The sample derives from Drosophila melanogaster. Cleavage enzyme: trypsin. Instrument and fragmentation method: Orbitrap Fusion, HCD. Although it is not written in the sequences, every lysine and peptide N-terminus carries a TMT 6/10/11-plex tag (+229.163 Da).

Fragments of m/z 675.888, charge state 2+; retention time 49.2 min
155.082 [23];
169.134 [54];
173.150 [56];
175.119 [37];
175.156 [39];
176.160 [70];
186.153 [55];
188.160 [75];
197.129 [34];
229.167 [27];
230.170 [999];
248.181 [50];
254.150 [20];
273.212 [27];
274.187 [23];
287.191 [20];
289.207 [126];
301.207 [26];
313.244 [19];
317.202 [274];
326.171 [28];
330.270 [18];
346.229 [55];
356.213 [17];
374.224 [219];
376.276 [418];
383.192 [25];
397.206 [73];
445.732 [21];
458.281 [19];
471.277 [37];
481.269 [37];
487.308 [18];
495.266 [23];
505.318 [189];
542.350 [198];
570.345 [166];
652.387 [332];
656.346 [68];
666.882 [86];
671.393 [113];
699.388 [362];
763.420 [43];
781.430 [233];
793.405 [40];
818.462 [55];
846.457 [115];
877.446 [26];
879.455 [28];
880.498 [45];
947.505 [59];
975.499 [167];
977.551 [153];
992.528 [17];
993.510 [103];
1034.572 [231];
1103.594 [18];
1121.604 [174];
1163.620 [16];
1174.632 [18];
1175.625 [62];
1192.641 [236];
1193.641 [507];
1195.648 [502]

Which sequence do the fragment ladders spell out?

The 2+ precursor ion, m/z 675.888, has neutral mass 1349.761 Da.

Start at 19.018 (water plus a proton) and follow the y series from the C-terminus:
y1 376.276: +357.258 = K(+229.16)
y2 505.318: +129.042 = E
y3 652.387: +147.069 = F
y4 781.430: +129.043 = E
y5 880.498: +99.068 = V
y6 977.551: +97.053 = P
y7 1034.572: +57.021 = G
Mass difference, last y ion to MH+: 316.20 = S with the terminal +229.16

b ladder from the N-terminus, baseline proton = 1.007:
b1 317.202: +316.195 = S with the terminal +229.16
b2 374.224: +57.022 = G
b3 471.277: +97.053 = P
b4 570.345: +99.068 = V
b5 699.388: +129.043 = E
b6 846.457: +147.069 = F
b7 975.499: +129.042 = E
What remains between the final b ion and the whole peptide (MH+, less water)? 357.26 = K(+229.16)

The spectrum matches SGPVEFEK, whose calculated mass is 1349.760 Da.

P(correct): 0.99
Annotation:
ion	m/z
internal GP	155.082
internal PV-CO	169.134
internal PV	197.129
tag ion	230.170
internal GPV	254.150
a1	289.207
b1	317.202
internal PVE	326.171
a2	346.229
b2-H2O	356.213
b2	374.224
y1	376.276
internal GPVE	383.192
b3	471.277
y2-H2O	487.308
y2	505.318
a4	542.350
b4	570.345
y3	652.387
precursor-H2O^2+	666.882
a5	671.393
b5	699.388
y4-H2O	763.420
y4	781.430
a6	818.462
b6	846.457
y5	880.498
a7	947.505
b7	975.499
y6	977.551
y7	1034.572